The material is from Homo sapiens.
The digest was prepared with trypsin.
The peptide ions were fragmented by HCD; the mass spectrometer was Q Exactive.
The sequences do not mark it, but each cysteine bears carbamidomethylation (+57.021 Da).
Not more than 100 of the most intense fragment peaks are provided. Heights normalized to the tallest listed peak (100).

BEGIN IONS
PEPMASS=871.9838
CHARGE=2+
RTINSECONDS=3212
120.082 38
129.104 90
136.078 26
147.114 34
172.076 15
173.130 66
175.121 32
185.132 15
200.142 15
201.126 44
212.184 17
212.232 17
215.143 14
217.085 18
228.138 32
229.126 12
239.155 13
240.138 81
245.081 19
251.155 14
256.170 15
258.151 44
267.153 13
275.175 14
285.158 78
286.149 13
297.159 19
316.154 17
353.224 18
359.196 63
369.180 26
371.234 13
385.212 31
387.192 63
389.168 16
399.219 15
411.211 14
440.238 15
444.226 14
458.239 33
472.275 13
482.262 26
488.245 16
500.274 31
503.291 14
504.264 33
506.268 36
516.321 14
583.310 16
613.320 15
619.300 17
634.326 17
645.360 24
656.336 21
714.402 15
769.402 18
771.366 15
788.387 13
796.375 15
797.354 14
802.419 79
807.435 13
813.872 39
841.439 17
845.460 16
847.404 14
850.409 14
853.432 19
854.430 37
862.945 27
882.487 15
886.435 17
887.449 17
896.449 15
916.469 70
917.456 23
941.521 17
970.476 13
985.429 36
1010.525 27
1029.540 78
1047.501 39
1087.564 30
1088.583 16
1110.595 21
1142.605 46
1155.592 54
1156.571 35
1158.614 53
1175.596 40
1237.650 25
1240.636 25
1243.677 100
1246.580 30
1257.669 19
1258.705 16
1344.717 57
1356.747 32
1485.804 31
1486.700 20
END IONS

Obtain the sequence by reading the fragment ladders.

Given a precursor m/z of 871.9838 and a charge of 2+, the neutral mass equals 1741.953 Da.

y-ion series, C-terminus onward, starting at 19.018 (water plus a proton):
y1 147.114: +128.096 = K
y3 359.196: +212.082 = a gap consistent with D + P
y4 506.268: +147.072 = F
y5 634.326: +128.058 = Q
y7 802.419: +168.093 = a gap consistent with A + P
y8 916.469: +114.050 = N
y9 1029.540: +113.071 = L/I
y10 1142.605: +113.065 = L/I
y12 1356.747: +214.142 = a gap consistent with L/I + T
y13 1485.804: +129.057 = E
Gap from the last y ion to MH+: 257.16 = a gap consistent with E + K, or R + T

b series, N-terminal residue first, counted from a proton (1.007):
b2 258.151: +257.144 = a gap consistent with E + K, or R + T
b3 387.192: +129.041 = E
b4 500.274: +113.082 = L/I
b6 714.402: +214.128 = a gap consistent with L/I + T
b8 941.521: +227.119 = a gap consistent with A + R, or L/I + N, or Q + V

Between the cleavages of b 500.274 and y 1142.605, by the precursor mass: 101.09 = T

Partial sequence: [257.144 Da]ELTLLN[168.093 Da]QF[212.082 Da]K. I and L are not distinguished.

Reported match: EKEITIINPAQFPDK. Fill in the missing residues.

EK accounts for the 257.144 gap (calc. 257.138).
PA accounts for the 168.093 gap (calc. 168.090).
PD accounts for the 212.082 gap (calc. 212.080).
Whole peptide: calculated 1741.925 Da, measured 1741.953.

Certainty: 0.99
Identified fragments: 120.082 is imm F | 129.104 is y(1)-H2O | 147.114 is y(1) | 240.138 is b(2)-H2O | 258.151 is b(2) | 297.159 is internal-PAQ | 353.224 is internal-KEI-H2O | 359.196 is y(3) | 369.180 is b(3)-H2O | 371.234 is internal-KEI | 387.192 is b(3) | 444.226 is internal-PAQF | 482.262 is b(4)-H2O | 488.245 is y(4)-H2O | 500.274 is b(4) | 506.268 is y(4) | 583.310 is b(5)-H2O | 634.326 is y(5) | 714.402 is b(6) | 802.419 is y(7) | 807.435 is y(14)++ | 916.469 is y(8) | 941.521 is b(8) | 1029.540 is y(9) | 1142.605 is y(10) | 1243.677 is y(11) | 1356.747 is y(12) | 1485.804 is y(13)